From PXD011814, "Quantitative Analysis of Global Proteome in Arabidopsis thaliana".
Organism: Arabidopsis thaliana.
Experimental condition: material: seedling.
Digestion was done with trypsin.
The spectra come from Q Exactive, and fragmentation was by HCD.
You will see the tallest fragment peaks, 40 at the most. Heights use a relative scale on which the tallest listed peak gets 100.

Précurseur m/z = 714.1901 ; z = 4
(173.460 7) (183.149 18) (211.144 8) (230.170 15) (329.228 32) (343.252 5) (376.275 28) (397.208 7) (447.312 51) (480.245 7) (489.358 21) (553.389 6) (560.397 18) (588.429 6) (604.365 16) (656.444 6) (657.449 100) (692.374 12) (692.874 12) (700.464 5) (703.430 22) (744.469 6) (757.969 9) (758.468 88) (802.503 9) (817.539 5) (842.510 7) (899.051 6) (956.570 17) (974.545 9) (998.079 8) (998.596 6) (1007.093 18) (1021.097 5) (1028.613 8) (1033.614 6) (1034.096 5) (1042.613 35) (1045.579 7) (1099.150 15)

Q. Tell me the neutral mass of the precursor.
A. From (m/z − 1.00728) × 4 we get 2852.731 Da.

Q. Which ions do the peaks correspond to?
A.
183.149 internal LP-CO
211.144 internal LP
230.170 intact tag
329.228 y4++
376.275 y1
397.208 internal PALD
447.312 y2
560.397 y3
604.365 b3
657.449 y4
703.430 b4
758.468 b10++
802.503 b5
842.510 b12++
899.051 b13++
956.570 b14++
974.545 b7
998.079 b15-H2O++
1007.093 b15++
1033.614 b16-H2O++
1034.096 b16-NH3++
1042.613 b16++
1045.579 b8
1099.150 b17++

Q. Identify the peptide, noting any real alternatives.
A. [TMT6plex]-VFQVVGDALK[TMT6plex]PALDTALPIAK[TMT6plex] (prob. 0.99)

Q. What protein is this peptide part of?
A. Calcium sensing receptor, chloroplastic (CAS, Q9FN48), residues 94 to 114; the same sequence is also encoded elsewhere (other genes: 2).

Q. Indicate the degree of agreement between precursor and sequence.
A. Since the calculated m/z is 714.1910, the error works out to -1.2 ppm.